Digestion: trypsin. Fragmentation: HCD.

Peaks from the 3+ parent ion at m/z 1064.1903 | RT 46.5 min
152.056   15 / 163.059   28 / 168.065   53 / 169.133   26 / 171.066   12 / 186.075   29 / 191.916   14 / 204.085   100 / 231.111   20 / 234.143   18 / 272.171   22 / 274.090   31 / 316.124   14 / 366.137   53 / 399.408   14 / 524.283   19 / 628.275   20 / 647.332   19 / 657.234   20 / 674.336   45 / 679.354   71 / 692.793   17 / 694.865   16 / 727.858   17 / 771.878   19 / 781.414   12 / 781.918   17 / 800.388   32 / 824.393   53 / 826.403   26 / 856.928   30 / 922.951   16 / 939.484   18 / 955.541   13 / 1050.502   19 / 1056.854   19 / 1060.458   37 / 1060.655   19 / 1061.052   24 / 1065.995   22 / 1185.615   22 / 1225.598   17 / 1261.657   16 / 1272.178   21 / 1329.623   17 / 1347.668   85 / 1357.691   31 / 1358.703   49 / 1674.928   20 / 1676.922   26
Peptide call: QNGGEGGIIINMSSLAGLMPVAQQPVYC[Carbamidomethyl]ASK, probability 60%; alternatively something else, probability 40%
Assigned peaks:
1347.67	y12
824.39	y7
674.34	y12^2
826.40	b9
628.28	y5
939.48	b10
234.14	y2